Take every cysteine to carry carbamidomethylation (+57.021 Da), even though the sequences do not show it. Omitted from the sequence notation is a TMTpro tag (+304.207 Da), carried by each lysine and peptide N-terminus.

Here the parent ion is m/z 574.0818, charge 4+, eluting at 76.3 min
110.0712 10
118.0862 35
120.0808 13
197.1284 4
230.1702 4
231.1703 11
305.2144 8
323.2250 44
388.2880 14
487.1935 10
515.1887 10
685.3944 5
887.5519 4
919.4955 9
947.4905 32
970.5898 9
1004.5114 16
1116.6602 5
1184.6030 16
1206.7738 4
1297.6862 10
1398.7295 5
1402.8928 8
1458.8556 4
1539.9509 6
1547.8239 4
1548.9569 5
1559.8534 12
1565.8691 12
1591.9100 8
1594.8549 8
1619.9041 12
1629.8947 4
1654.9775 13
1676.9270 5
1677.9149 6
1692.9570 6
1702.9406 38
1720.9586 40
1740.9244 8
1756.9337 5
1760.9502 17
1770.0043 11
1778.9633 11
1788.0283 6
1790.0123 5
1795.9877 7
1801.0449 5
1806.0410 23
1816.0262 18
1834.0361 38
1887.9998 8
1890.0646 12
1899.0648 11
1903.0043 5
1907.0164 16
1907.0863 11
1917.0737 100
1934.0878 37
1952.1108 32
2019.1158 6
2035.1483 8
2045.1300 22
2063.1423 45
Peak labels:
1917.0737 b12-H2O
2063.1423 b13
1720.9586 b10
1702.9406 b10-H2O
1834.0361 b11
118.0862 y1
1806.0410 a11
2045.1300 b13-H2O
1816.0262 b11-H2O
120.0808 Imm-F
1619.9041 b9
231.1703 y2
110.0712 Imm-H
2035.1483 a13
305.2144 cleaved tag
1591.9100 a9
1692.9570 a10
685.3944 int(DHK)
Ranked matches:
- FDDHKGPTITLTQIV (good)
Intensity explained: 47% | Cleavages seen: 5 of 14 | Source protein: ATPase H+ transporting accessory protein 1 (Atp6ap1, A0A8I6ADV4) | Residues: 451-465 | Protein's organism: Rattus norvegicus | Measured neutral mass: 2292.298 Da

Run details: Sample organism: Rattus norvegicus. Conditions of this sample: material: hippocampus; time: young adult (8 weeks old at start); tmt mix: ethanol gavage and water gavage rats; fraction: 9. For digestion, trypsin was used. The measurements were made on Q Exactive HF.